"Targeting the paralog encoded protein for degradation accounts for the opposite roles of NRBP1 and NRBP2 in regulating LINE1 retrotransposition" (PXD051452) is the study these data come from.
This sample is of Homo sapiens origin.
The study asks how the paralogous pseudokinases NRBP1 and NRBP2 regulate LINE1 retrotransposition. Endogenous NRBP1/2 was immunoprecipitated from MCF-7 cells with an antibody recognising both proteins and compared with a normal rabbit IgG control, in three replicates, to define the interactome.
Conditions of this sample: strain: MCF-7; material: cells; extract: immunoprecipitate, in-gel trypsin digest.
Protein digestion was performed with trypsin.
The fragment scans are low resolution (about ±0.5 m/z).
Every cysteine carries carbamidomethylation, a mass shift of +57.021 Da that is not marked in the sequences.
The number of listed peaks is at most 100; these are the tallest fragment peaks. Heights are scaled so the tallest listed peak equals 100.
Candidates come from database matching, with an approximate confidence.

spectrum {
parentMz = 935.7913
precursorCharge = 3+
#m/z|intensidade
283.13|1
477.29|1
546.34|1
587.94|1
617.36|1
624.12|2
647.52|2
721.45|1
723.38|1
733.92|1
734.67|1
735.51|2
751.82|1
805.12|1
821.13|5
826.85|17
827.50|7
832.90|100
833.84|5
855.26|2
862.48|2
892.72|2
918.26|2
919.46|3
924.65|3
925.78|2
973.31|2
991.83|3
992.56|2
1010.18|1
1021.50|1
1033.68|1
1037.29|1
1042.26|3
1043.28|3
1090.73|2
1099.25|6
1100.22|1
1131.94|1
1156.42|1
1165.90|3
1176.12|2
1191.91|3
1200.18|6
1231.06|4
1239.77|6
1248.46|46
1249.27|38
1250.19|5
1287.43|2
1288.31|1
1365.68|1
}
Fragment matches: 647.52: y(6); 862.48: y(8) +QS; 991.83: y(18) 2+; 1042.26: y(19) 2+ +T; 1248.46: y(23) 2+; 832.90: y(23) 3+; 826.85: y(23)-H2O 3+ or y(23)-NH3 3+
Rank 1: FYPSDITVTW[+3.9949]KVDGTTQQSGIENSK
Reliability: less likely